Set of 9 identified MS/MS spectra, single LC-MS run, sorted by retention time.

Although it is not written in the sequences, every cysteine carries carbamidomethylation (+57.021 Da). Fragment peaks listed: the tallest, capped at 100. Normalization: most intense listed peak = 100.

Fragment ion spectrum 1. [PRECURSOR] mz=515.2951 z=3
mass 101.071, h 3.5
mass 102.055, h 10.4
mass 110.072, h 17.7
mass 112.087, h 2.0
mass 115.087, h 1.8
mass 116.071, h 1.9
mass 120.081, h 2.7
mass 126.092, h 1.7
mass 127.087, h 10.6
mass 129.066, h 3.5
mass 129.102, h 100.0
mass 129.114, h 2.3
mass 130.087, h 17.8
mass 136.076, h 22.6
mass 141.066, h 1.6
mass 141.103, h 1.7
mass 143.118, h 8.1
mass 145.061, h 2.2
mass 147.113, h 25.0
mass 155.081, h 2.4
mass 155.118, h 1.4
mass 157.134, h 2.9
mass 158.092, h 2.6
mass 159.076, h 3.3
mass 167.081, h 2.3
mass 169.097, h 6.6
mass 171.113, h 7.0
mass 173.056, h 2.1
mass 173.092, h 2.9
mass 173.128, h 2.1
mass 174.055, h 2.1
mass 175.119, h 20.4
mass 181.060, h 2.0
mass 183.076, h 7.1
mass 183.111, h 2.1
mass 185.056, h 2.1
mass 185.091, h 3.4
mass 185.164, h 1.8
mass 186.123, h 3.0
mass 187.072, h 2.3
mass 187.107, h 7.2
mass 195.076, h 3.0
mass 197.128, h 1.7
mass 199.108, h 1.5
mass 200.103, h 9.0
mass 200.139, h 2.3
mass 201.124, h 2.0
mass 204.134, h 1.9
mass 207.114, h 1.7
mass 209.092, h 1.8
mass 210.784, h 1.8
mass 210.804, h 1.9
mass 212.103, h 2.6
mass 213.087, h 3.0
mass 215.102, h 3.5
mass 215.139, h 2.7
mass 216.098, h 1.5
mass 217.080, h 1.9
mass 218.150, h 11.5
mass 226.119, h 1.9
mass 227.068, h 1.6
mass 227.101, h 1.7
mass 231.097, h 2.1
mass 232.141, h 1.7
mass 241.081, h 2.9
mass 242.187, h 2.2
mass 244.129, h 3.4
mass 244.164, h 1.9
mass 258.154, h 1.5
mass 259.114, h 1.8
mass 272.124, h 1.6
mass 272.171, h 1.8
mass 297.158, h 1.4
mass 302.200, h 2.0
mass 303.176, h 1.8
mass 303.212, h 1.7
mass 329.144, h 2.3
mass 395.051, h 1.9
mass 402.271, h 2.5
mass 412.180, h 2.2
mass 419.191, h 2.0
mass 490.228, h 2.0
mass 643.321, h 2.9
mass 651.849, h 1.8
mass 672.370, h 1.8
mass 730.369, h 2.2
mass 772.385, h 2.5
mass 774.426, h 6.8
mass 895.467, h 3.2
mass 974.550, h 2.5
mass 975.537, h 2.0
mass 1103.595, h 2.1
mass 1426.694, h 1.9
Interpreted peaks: {"101.071": "imm. Q", "102.055": "imm. E", "129.102": "y1-H2O", "130.087": "y1-NH3", "147.113": "y1", "200.139": "y2-H2O", "201.124": "y2-NH3", "218.150": "y2", "242.187": "b2", "402.271": "y4", "651.849": "y12++", "974.550": "y9", "1103.595": "y10"}
Peptide candidates:
1. LKAQETVDKEAIAK, probability 99%
Error: +1.1 ppm | Bond coverage: 6 of 13 | Residues whose order the peaks leave open: L1-K2, A3-Q4, T6-E10, A11-I12

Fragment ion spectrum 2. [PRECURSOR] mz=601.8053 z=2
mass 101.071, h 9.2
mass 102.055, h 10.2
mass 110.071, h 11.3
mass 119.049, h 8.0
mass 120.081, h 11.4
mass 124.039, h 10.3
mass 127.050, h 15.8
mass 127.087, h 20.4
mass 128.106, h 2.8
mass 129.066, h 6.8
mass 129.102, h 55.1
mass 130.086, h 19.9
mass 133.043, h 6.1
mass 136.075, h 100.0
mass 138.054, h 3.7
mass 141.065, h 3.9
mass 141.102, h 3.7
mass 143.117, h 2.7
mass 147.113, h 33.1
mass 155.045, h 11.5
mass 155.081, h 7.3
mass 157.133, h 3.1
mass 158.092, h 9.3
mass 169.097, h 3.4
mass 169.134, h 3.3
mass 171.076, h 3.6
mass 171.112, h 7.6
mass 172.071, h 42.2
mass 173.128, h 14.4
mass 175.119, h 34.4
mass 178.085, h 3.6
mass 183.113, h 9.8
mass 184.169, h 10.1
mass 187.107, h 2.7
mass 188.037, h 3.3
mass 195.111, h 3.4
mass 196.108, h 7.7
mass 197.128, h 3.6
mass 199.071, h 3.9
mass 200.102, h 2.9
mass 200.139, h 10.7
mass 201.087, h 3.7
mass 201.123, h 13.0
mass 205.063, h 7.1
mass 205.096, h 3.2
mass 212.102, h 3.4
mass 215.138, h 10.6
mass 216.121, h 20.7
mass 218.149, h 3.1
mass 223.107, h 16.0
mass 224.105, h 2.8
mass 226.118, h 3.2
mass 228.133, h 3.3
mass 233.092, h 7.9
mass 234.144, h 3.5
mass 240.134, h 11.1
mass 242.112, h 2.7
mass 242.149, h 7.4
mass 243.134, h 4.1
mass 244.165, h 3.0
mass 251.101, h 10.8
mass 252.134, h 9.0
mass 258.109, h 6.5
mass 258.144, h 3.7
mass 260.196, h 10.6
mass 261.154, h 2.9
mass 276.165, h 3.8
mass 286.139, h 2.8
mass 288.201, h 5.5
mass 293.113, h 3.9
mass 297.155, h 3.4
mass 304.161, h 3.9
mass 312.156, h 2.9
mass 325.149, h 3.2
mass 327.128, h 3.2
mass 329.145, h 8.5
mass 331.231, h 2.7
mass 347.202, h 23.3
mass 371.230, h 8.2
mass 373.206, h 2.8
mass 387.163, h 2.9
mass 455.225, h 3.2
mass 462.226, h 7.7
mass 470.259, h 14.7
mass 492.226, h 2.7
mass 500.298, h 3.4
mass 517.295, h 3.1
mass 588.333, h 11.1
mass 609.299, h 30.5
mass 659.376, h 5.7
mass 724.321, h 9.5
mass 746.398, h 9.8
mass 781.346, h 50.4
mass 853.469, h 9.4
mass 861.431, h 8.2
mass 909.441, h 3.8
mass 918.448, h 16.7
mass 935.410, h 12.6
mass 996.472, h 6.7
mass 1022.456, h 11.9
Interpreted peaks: {"101.071": "imm. Q", "102.055": "imm. E", "129.102": "y1-H2O", "130.086": "y1-NH3", "147.113": "y1", "155.045": "b2-NH3", "172.071": "b2", "260.196": "y2", "325.149": "b4-NH3", "371.230": "y3-NH3", "517.295": "y4", "588.333": "y5", "659.376": "y6", "746.398": "y7", "861.431": "y8", "918.448": "y9"}
Peptide candidates:
1. GNLGDSAAEQLK, probability 99%
Error: +1.8 ppm | Bond coverage: 9 of 11 | Residues whose order the peaks leave open: G1-N2, E9-Q10

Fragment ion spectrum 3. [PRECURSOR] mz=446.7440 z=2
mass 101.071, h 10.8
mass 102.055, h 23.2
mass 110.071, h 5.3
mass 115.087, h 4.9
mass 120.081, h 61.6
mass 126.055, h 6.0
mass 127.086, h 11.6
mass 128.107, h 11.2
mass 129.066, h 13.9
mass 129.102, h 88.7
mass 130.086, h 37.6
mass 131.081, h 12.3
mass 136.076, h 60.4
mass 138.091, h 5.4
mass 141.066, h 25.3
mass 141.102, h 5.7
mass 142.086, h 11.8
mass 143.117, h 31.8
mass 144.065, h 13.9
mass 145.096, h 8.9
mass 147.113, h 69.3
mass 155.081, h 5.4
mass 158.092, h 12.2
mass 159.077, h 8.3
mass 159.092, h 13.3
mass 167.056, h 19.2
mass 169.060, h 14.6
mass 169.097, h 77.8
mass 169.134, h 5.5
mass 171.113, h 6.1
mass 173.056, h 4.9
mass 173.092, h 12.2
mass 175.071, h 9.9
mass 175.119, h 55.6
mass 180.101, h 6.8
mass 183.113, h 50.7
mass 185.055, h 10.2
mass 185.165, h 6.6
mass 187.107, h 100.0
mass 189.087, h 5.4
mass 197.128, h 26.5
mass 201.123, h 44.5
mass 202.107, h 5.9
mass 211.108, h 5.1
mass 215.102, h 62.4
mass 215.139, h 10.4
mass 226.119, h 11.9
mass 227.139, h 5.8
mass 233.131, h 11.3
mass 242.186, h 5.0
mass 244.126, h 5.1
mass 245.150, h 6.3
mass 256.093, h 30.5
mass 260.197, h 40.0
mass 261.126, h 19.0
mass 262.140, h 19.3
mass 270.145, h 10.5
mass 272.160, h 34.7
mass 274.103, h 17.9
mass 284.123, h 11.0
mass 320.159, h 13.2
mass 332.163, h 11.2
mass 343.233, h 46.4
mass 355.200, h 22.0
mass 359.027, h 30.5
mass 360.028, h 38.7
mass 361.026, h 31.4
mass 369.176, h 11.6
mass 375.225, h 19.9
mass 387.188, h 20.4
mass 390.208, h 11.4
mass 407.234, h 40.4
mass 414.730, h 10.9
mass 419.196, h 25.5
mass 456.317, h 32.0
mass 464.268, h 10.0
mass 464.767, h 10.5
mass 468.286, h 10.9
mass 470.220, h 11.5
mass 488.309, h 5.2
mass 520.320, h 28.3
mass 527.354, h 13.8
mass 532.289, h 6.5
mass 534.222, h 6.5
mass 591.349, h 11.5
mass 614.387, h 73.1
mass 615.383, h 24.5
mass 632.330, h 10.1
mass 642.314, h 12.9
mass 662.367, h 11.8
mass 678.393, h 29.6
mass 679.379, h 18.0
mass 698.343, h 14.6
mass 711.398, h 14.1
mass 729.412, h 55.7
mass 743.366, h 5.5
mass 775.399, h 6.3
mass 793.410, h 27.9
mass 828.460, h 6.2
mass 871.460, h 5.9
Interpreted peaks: {"129.102": "y1-H2O", "130.086": "y1-NH3", "147.113": "y1", "187.107": "a2", "215.102": "b2", "242.186": "y2-H2O", "256.093": "DSA-H2O internal", "260.197": "y2", "272.160": "SAL internal", "274.103": "DSA internal", "284.123": "b3-H2O", "332.163": "ALM[Oxidation] internal", "343.233": "y3-CH4SO", "387.188": "DSAL internal", "390.208": "y3-NH3", "407.234": "y3", "419.196": "SALM[Oxidation] internal", "456.317": "y4-CH4SO", "520.320": "y4", "527.354": "y5-CH4SO", "591.349": "y5", "614.387": "y6-CH4SO", "678.393": "y6", "729.412": "y7-CH4SO", "775.399": "y7-H2O", "793.410": "y7"}
Peptide candidates:
1. VDSALM[Oxidation]LK, probability 99%
Error: -0.1 ppm | Bond coverage: 7 of 7 | Residues whose order the peaks leave open: none

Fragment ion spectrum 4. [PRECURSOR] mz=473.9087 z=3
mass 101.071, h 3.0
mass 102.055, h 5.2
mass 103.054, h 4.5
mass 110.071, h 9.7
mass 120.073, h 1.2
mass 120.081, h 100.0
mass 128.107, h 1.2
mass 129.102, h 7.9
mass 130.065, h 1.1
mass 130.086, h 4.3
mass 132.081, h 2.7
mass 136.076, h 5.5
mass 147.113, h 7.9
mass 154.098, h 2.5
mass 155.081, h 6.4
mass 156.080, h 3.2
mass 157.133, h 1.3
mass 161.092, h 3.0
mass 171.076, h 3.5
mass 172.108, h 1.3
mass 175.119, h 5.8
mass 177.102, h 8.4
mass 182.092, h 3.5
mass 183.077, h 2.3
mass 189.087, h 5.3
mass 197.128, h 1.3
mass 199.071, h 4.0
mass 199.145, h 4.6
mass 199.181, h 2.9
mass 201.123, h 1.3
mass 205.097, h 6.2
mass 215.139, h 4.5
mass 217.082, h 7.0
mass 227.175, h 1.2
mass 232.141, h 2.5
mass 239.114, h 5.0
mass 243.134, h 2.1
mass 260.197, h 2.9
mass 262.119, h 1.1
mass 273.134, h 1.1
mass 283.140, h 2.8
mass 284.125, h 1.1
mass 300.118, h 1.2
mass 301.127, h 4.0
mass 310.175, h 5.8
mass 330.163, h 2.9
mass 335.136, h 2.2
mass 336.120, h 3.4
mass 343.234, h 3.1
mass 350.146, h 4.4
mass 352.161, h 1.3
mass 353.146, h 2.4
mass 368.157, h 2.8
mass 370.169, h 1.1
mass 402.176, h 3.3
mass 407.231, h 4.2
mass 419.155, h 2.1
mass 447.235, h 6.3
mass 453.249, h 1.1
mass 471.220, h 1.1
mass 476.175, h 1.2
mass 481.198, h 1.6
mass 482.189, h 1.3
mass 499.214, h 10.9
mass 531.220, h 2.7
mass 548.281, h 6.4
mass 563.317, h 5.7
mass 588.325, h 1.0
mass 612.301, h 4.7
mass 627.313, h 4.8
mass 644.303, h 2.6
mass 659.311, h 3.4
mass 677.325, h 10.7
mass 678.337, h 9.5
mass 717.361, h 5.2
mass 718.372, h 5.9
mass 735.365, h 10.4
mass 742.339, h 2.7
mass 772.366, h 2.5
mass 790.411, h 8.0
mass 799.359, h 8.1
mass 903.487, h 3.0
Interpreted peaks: {"101.071": "a1", "102.055": "imm. E", "110.071": "imm. H", "129.102": "y1-H2O", "130.086": "y1-NH3", "136.076": "imm. Y", "147.113": "y1", "172.108": "a2", "182.092": "b2-H2O", "183.077": "b2-NH3", "283.140": "b3-H2O", "284.125": "b3-NH3", "310.175": "y2", "330.163": "y5-H2O++", "350.146": "ETH-H2O internal", "368.157": "ETH internal", "370.169": "b4-H2O", "402.176": "THY internal", "447.235": "y3", "499.214": "b5-H2O", "531.220": "ETHY internal", "548.281": "y4", "612.301": "b6-H2O", "659.311": "y5-H2O", "677.325": "y5", "790.411": "y6", "903.487": "y7"}
Peptide candidates:
1. QATSELLETHYK, probability 99%
Error: +0.1 ppm | Bond coverage: 7 of 11 | Residues whose order the peaks leave open: Q1-E5

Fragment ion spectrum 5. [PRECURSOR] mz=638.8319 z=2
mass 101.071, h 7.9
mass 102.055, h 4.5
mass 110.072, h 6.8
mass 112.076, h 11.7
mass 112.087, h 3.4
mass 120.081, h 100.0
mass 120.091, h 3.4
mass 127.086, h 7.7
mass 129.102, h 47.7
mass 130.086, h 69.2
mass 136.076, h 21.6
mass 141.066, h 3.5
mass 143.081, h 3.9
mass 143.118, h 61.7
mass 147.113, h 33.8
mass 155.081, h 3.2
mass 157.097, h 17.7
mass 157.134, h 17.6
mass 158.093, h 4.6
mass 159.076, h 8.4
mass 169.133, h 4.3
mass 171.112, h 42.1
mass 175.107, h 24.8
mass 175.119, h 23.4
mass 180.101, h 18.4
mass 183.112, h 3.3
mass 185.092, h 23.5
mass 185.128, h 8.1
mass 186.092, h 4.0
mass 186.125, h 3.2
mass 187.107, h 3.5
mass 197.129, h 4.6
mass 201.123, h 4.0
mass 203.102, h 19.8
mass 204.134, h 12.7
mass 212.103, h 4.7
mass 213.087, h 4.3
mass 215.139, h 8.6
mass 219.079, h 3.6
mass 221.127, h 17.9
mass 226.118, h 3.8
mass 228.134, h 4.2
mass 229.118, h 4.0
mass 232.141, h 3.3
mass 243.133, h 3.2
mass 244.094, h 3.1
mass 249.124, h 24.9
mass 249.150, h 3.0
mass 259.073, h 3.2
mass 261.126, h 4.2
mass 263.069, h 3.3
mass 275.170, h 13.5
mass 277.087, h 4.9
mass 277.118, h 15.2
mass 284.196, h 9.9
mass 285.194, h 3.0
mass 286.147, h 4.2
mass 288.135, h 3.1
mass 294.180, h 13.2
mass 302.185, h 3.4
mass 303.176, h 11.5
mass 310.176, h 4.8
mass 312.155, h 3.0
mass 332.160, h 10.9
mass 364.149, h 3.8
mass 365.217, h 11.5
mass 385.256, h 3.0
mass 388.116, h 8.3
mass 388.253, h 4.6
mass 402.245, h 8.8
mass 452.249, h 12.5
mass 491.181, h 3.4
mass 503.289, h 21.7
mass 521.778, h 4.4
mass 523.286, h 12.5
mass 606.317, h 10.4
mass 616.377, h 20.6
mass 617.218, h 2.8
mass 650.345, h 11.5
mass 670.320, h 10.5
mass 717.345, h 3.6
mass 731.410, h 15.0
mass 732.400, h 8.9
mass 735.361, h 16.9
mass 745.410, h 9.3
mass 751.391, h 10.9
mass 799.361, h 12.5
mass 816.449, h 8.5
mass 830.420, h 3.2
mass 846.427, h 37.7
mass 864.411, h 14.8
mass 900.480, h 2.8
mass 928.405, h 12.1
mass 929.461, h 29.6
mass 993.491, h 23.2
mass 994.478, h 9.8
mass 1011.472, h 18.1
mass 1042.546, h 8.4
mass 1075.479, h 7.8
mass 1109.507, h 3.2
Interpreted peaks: {"101.071": "imm. Q", "112.087": "imm. R-NH3", "143.118": "a2", "158.093": "y1-NH3", "171.112": "b2", "175.119": "y1", "284.196": "b3", "286.147": "y2-NH3", "303.176": "y2", "332.160": "ALM[Oxidation] internal", "402.245": "y3", "491.181": "LM[Oxidation]DD internal", "503.289": "y4", "616.377": "y5", "731.410": "y6", "846.427": "y7", "929.461": "y8-CH4SO", "1042.546": "y9-CH4SO"}
Peptide candidates:
1. VALM[Oxidation]DDLTVQR, probability 99%
Error: -0.0 ppm | Bond coverage: 9 of 10 | Residues whose order the peaks leave open: V1-A2

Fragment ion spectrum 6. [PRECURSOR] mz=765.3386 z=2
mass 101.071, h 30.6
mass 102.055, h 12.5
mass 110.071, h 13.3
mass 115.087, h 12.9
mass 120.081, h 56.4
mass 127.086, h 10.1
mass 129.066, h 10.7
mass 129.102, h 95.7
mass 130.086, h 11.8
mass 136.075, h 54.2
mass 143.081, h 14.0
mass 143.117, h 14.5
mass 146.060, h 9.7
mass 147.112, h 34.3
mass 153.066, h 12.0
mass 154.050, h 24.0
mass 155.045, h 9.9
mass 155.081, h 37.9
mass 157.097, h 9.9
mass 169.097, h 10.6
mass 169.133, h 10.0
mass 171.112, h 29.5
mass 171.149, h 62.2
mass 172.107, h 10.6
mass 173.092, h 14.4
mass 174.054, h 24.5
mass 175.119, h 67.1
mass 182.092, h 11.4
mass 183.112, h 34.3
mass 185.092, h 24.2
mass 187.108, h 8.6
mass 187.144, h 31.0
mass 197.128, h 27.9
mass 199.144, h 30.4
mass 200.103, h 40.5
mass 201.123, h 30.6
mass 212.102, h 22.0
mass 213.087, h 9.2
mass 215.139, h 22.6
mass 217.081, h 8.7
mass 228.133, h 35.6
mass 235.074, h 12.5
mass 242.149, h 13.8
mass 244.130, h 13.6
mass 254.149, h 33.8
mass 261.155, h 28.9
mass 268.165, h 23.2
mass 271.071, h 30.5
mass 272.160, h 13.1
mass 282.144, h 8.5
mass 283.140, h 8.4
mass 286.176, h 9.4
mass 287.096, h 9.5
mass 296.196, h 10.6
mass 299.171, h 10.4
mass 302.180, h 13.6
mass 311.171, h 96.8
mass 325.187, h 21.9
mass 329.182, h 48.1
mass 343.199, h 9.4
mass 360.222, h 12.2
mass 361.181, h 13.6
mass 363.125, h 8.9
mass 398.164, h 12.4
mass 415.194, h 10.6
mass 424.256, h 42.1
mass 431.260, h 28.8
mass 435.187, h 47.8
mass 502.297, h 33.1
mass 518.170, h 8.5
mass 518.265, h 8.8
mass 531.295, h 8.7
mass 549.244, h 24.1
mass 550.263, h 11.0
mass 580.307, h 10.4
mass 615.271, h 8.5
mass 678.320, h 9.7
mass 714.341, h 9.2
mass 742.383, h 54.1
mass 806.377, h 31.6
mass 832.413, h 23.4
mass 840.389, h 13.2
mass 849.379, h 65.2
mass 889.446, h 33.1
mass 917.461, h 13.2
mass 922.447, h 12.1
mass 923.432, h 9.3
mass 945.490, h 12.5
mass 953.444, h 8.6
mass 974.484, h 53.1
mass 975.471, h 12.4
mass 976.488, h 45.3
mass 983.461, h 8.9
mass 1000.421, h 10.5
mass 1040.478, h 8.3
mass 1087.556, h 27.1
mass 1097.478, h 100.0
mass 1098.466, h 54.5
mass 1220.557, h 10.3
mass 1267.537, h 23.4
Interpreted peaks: {"102.055": "imm. E", "136.075": "imm. Y", "171.149": "a2", "175.119": "y1", "199.144": "b2", "268.165": "b3-H2O", "286.176": "b3", "415.194": "b4-H2O", "549.244": "y8++", "580.307": "y4", "840.389": "y6", "1000.421": "y7", "1097.478": "y8", "1267.537": "y10-CH4SO"}
Peptide candidates:
1. VVSM[Oxidation]PCMELYER, probability 90%
Error: -6.4 ppm | Bond coverage: 7 of 11 | Residues whose order the peaks leave open: M7-E8, L9-E11
Probable second peptide in the scan: GAVTIIGGGDSVAAVNK, 2+, precursor 764.92. Ions: b2 129.066, y1 147.112, b3 228.133, y2 261.155, b4 329.182, y3 360.222, y4 431.260, y5 502.297, y11 974.484

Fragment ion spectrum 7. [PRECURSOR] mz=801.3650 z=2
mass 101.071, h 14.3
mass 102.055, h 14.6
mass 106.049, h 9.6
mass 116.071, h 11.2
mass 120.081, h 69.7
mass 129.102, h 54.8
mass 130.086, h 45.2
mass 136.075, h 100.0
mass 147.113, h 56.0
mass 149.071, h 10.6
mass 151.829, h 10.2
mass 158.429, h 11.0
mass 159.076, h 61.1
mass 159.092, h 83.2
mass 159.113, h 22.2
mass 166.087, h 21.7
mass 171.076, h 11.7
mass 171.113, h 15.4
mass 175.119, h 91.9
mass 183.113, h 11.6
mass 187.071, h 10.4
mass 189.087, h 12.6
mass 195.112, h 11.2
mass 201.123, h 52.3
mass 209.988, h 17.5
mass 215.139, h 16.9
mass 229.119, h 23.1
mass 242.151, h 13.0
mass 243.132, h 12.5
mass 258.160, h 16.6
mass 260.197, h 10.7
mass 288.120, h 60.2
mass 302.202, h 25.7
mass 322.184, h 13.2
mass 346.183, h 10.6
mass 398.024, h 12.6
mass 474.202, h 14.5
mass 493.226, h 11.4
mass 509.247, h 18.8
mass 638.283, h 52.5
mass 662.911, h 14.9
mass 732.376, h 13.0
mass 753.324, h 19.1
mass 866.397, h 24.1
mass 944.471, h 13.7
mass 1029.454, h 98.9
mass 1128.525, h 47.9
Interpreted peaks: {"102.055": "imm. E", "136.075": "imm. Y", "159.076": "b2", "159.092": "imm. W", "175.119": "y1", "187.071": "GE internal", "201.123": "LD-CO internal", "229.119": "LD internal", "288.120": "b3", "346.183": "y3", "474.202": "b4", "509.247": "y4", "638.283": "y5", "753.324": "y6", "866.397": "y7", "1029.454": "y8", "1128.525": "y9"}
Peptide candidates:
1. TGEWVYLDEYGNR, probability 99%
Error: -0.2 ppm | Bond coverage: 10 of 12 | Residues whose order the peaks leave open: T1-G2, G11-N12

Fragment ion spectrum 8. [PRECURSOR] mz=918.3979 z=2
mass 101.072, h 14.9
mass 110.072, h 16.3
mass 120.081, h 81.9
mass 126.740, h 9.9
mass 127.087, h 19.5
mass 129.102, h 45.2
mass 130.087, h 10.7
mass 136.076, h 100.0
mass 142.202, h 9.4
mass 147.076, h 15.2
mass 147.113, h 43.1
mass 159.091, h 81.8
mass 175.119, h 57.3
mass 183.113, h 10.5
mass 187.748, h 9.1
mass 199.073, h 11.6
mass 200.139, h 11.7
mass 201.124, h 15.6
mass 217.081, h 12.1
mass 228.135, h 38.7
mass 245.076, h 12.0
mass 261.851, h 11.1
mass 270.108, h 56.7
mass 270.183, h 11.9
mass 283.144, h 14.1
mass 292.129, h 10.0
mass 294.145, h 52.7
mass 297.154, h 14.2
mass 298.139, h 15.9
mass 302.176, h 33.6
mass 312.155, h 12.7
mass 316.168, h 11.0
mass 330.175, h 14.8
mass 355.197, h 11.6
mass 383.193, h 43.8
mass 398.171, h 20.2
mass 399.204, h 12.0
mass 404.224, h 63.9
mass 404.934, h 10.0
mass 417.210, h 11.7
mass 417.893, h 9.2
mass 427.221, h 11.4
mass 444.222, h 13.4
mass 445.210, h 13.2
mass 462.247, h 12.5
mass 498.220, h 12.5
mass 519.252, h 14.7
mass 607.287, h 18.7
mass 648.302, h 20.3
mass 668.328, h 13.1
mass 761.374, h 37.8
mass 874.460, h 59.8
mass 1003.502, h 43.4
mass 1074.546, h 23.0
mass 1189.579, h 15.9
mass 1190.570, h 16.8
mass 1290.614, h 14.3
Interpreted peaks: {"159.091": "imm. W", "175.119": "y1", "217.081": "a2", "245.076": "b2", "330.175": "y3-NH3", "404.224": "y4", "519.252": "y5", "761.374": "y7", "874.460": "y8", "1003.502": "y9", "1074.546": "y10", "1189.579": "y11", "1290.614": "y12"}
Peptide candidates:
1. EDWDTDAELLEDGATR, probability 99%
Error: -2.4 ppm | Bond coverage: 10 of 15 | Residues whose order the peaks leave open: E1-D2, W3-D4, L10-E11, G13-T15

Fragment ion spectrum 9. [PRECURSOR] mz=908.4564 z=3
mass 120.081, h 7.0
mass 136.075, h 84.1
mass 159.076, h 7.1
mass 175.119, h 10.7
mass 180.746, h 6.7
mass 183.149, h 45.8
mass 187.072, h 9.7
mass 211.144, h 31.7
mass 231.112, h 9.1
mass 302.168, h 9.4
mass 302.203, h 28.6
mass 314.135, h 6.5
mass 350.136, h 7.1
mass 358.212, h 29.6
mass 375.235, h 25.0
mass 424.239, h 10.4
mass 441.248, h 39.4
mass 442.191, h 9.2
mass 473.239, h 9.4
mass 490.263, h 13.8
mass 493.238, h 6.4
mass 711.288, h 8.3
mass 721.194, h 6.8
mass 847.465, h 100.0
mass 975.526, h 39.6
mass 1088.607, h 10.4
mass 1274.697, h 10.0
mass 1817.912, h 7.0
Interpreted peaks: {"120.081": "imm. F", "136.075": "imm. Y", "159.076": "a2", "175.119": "y1", "183.149": "PI-CO internal", "187.072": "b2", "211.144": "PI internal", "314.135": "PDT internal", "350.136": "b3", "358.212": "y3-NH3", "375.235": "y3", "424.239": "y7++", "442.191": "PDTQ internal", "473.239": "y4-NH3", "490.263": "y4", "847.465": "y7", "975.526": "y8", "1088.607": "y9"}
Peptide candidates:
1. DAYPIFTVPDTQTGEIQPFLDSLR, probability 90%
Error: -0.6 ppm | Bond coverage: 8 of 23 | Residues whose order the peaks leave open: D1-A2, P4-E15, P18-L20, S22-L23

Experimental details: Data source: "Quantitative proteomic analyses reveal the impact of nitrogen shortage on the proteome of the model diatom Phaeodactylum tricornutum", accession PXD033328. Sampled organism(s): Phaeodactylum tricornutum. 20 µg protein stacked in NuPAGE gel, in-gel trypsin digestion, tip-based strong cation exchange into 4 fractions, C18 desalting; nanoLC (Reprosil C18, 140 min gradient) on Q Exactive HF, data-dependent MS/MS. Experimental condition: strain: Pt1 CCMP2561; material: cells; time: 7 days. The protease used was trypsin. Spectra from Q Exactive HF, fragmentation method HCD.